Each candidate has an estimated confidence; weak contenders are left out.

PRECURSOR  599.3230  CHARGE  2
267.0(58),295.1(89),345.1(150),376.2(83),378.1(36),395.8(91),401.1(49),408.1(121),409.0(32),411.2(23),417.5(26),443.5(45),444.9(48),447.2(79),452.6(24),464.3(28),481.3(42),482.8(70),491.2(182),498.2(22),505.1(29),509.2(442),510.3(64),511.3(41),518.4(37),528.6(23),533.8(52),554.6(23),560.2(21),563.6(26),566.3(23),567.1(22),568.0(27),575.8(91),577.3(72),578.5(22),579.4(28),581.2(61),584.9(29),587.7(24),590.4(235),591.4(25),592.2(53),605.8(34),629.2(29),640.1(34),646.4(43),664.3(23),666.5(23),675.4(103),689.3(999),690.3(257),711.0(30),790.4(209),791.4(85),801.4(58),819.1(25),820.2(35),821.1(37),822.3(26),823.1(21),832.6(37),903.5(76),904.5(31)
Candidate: MYLTPSEK[TMT6plex]
Match confidence: 0.99
PTMs: a TMT 6/10/11-plex tag on K8
Formula: C51[13C]4H89N10[15N]O16S
Theoretical neutral mass: 1196.6314 Da
Mass error: +0.0 ppm
Neutral mass: 1196.631 Da
Annotation: y4 689.3 | b4 509.2 | y4 13C 690.3 | precursor-18^2+ 590.4 | y5 790.4 | b4-18 491.2 | y4^2+ 345.1 | b3 408.1 | y5^2+ 395.8 | b2 295.1 | y5 13C 791.4 | y1 376.2 | y6 903.5 | b4 13C 510.3 | a2 267.0 | y3 592.2 | b3 13C 409.0 | y6 13C 904.5

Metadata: Sampled organism(s): Homo sapiens. Experimental condition: strain: SH-SY5Y; material: cell lysate; extract: streptavidin enrichment of probe-labelled proteins. The peptides come from proteins digested with trypsin. The peptide ions were fragmented by CID; the mass spectrometer was Orbitrap Fusion Lumos. Fragment m/z values are accurate only to about 0.5.